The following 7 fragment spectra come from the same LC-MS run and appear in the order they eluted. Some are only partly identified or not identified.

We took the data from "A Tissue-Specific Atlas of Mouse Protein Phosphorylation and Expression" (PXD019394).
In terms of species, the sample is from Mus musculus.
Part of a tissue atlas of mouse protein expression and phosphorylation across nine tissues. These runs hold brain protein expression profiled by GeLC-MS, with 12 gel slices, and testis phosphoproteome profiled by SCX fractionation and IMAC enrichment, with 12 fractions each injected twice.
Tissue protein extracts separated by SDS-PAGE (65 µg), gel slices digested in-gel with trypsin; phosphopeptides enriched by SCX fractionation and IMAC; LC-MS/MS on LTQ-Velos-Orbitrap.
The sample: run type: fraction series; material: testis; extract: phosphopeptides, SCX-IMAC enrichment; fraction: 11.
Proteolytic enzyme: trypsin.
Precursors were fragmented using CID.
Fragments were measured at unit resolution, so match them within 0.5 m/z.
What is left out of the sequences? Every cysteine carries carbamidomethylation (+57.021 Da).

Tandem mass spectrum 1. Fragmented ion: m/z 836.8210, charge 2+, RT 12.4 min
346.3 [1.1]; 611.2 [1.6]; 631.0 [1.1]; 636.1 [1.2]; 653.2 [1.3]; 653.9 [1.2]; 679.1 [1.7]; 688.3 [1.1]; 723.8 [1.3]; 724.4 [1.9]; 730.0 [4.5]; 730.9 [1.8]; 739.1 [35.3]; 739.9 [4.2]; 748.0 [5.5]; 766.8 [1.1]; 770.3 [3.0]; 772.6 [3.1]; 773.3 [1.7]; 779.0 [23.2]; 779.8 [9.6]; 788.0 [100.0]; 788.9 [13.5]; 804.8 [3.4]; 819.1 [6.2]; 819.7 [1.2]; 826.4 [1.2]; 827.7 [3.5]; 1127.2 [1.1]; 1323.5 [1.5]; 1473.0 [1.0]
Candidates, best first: {"KS(ph)LSDSES(ph)DDSKSK": 0.15, "KS(ph)LSDS(ph)ESDDSKSK": 0.15, "KS(ph)LSDSESDDSKS(ph)K": 0.10, "KSLS(ph)DS(ph)ESDDSKSK": 0.10}
The fragments leave the site open.
Explained peaks under the best match:
mz,ion
772.6,y13++
788.0,prec-H3PO4++
827.7,prec-H2O++

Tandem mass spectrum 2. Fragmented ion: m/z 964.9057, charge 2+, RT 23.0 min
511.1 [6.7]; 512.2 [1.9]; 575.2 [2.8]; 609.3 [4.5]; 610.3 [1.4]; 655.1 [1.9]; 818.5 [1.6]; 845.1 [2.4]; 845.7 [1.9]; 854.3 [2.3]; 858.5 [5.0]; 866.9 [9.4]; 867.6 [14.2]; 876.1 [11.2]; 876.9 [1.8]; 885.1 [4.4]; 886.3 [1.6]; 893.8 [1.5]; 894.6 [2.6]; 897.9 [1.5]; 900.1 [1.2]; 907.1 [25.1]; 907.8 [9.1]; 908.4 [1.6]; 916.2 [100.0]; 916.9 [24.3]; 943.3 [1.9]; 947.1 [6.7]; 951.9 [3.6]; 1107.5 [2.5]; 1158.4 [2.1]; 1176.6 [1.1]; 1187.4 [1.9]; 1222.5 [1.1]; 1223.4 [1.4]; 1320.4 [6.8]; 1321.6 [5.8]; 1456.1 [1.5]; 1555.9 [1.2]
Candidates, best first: {"(pyro)-QCRT(ph)PPQQKS(ph)PTTTR": 0.35, "(pyro)-QCRT(ph)PPQQKSPTT(ph)TR": 0.20, "(pyro)-QCRT(ph)PPQQKSPT(ph)TTR": 0.15, "(pyro)-QCRT(ph)PPQQKSPTTT(ph)R": 0.15}
The fragments leave the site open.
Explained peaks under the best match:
mz,ion
511.1,b4-H3PO4
512.2,b4-H3PO4 isotope
575.2,y5
609.3,b4
610.3,b4 isotope
916.2,prec-H3PO4++
1187.4,b9
1222.5,y11-H3PO4
1320.4,y11

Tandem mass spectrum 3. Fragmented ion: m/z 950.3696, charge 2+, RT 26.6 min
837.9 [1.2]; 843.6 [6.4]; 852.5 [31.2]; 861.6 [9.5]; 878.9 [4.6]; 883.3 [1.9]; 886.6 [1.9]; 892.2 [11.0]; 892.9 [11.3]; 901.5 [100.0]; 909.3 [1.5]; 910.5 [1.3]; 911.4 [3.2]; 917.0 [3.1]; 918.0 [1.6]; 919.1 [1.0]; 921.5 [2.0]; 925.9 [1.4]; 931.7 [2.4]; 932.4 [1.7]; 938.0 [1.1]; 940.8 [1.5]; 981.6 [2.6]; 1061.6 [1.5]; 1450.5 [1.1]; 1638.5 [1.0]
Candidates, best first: {"RSS(ph)S(ph)PEDRYTEQER": 0.25, "RS(ph)SS(ph)PEDRYTEQER": 0.20, "RS(ph)S(ph)SPEDRYTEQER": 0.05}
The fragments leave the site open.
Explained peaks under the best match:
mz,ion
901.5,prec-H3PO4++
981.6,y7

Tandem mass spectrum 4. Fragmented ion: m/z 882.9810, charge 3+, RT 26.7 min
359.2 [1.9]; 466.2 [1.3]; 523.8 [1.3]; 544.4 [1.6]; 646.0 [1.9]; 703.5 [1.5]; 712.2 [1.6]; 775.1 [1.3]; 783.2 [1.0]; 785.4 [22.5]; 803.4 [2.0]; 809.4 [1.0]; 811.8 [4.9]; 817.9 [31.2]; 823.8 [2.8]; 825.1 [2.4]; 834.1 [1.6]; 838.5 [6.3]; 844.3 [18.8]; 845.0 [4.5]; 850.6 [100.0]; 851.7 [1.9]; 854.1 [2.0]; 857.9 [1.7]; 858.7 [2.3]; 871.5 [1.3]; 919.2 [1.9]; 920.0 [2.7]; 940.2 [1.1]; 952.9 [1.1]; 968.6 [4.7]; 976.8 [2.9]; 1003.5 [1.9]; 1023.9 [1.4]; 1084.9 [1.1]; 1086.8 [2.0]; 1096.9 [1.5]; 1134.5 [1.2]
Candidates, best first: {"GRS(ph)TDDYS(ph)EADEDDEEEGKPSR": 0.70, "GRST(ph)DDYS(ph)EADEDDEEEGKPSR": 0.15}
The fragments leave the site open.
Explained peaks under the best match:
mz,ion
785.4,y7-NH3
803.4,y14++
825.1,b21+++
850.6,prec-H3PO4+++
858.7,b14++
968.6,y16++
976.8,y17-H3PO4++

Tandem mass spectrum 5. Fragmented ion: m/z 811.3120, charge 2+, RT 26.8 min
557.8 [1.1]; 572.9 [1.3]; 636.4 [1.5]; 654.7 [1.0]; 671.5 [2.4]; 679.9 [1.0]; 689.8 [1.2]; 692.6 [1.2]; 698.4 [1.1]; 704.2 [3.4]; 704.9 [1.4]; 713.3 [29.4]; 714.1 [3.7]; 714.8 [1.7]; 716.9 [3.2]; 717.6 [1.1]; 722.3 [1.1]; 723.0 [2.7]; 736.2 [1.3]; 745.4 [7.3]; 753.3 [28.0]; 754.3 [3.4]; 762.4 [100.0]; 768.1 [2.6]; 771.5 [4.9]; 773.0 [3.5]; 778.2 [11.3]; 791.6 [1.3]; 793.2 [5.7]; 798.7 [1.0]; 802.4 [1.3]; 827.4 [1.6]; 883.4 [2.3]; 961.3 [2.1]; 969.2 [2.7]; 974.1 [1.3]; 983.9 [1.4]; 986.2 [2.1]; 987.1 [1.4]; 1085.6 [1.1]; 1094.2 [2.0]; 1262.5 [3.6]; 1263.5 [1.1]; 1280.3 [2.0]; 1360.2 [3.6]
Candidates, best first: {"SRS(ph)ASS(ph)LHVCDSR": 0.35, "SRSAS(ph)S(ph)LHVCDSR": 0.25, "SRS(ph)AS(ph)SLHVCDSR": 0.20, "S(ph)RSASS(ph)LHVCDSR": 0.05}
The fragments leave the site open.
Explained peaks under the best match:
mz,ion
762.4,prec-H3PO4++
773.0,y6
969.2,b8-NH3
986.2,b8
1262.5,b11-H3PO4
1263.5,b11-H3PO4 isotope
1280.3,y11-H3PO4

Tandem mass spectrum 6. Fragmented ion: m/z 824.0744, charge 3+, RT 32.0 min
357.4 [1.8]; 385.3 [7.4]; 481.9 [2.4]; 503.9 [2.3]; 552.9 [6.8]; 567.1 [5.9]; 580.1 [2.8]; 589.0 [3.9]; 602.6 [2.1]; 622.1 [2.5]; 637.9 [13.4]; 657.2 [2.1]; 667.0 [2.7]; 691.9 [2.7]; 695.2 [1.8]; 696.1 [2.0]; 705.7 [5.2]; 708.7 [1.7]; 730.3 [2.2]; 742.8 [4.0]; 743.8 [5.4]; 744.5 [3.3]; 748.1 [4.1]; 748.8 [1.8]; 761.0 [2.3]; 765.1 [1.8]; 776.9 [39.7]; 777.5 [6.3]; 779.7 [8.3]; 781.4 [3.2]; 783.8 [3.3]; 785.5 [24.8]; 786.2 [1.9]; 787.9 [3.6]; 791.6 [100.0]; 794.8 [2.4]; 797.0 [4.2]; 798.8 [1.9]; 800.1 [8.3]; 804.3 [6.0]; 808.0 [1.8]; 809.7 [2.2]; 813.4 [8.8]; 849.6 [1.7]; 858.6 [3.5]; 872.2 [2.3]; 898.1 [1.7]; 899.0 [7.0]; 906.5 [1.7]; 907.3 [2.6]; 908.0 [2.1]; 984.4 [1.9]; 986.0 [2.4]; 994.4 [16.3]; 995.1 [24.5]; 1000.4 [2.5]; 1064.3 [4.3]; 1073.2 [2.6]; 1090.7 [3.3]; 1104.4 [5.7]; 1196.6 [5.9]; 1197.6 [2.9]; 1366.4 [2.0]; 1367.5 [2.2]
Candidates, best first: {"VQEQGDQKAPDAVPSRPTT(ph)PLR": 0.65, "VQEQGDQKAPDAVPS(ph)RPTTPLR": 0.25, "VQEQGDQKAPDAVPSRPT(ph)TPLR": 0.10}
The fragments leave the site open.
Explained peaks under the best match:
mz,ion
385.3,y3
503.9,y9-H3PO4++
589.0,y11-H3PO4++
637.9,y11++
730.3,y14-H3PO4++
743.8,y13++
779.7,y14++
785.5,b7
791.6,prec-H3PO4+++
858.6,y16-H3PO4++
994.4,b19-H3PO4++
1073.2,y20-H3PO4++
1196.6,b11
1197.6,b11 isotope

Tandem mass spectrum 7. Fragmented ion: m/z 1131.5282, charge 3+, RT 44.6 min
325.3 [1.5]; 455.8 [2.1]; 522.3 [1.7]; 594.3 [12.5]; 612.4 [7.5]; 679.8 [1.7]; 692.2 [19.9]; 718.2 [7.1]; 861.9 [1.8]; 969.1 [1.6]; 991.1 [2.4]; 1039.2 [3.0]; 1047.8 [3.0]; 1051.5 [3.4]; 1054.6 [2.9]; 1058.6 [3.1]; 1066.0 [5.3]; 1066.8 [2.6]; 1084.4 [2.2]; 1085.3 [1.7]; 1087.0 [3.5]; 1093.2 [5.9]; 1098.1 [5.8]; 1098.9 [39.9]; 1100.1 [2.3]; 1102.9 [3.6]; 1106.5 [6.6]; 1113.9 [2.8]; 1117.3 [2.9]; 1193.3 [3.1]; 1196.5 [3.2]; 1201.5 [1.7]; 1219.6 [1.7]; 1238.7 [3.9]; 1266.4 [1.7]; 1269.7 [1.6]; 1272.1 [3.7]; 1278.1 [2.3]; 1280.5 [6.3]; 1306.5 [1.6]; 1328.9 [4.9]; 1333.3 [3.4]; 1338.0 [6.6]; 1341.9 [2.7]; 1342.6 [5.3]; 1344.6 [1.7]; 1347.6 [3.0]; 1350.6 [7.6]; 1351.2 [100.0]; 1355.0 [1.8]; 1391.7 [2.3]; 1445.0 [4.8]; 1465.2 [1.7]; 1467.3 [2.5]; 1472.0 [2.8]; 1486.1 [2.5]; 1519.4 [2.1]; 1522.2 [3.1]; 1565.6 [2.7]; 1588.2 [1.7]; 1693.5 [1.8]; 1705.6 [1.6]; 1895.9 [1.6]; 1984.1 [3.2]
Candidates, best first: {"RVS(ph)GPDPKPGSNCSPAQSALSEVSSVPTNGMAK": 0.85}
Calculated mass: 3391.5538 Da
Matched intensity: 55%
Bond coverage: 4 of 32
Explained peaks:
mz,ion
594.3,b6-H3PO4
692.2,b6
718.2,y7
1054.6,b10-NH3
1098.9,prec-H3PO4+++
1102.9,b22-H3PO4++
1196.5,b24-H3PO4++
1219.6,y12
1238.7,y25++
1351.2,y27++
1445.0,b29-H3PO4++